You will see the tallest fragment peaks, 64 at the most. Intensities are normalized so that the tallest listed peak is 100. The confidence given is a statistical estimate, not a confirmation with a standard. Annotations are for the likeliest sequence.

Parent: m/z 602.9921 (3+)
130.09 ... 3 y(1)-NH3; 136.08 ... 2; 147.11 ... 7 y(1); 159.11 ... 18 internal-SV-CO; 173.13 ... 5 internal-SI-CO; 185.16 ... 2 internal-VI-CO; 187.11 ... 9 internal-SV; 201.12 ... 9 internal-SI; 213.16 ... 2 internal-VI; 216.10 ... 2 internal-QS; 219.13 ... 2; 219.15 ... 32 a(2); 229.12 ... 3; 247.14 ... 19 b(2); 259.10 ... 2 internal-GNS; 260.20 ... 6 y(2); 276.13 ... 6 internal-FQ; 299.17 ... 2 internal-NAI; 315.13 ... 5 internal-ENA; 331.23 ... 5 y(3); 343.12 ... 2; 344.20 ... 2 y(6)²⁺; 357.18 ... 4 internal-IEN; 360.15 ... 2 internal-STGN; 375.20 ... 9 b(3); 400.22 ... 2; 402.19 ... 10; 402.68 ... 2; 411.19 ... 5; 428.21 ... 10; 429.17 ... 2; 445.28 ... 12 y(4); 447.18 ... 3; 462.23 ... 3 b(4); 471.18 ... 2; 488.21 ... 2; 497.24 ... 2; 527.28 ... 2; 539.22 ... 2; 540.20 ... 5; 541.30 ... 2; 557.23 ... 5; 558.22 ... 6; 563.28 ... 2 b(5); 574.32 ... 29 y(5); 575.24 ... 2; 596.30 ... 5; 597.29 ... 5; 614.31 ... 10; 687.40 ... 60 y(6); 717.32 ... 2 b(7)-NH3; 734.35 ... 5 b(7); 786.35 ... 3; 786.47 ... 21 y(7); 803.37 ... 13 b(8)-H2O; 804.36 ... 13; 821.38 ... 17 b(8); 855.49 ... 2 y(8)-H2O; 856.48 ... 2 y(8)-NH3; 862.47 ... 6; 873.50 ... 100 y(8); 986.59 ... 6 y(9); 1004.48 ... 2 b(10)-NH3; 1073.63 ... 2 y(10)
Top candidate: VFQSTGNSISVIENAIK
Assignment confidence: almost certain
Chemical formula: C79H131N21O27; Precursor error: +1.2 ppm; Share of listed intensity explained: 79%; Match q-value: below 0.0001; Measured neutral mass: 1805.954 Da; Residues the ladder does not order: V1-F2, G6-N7

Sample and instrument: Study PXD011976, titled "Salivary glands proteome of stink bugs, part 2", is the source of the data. Species of origin: Nezara viridula. Experimental condition: material: salivary glands; sex and stage: mature female; extract: soluble protein extract, trypsin digest. Digestion enzyme: trypsin. Acquired on Q Exactive Plus.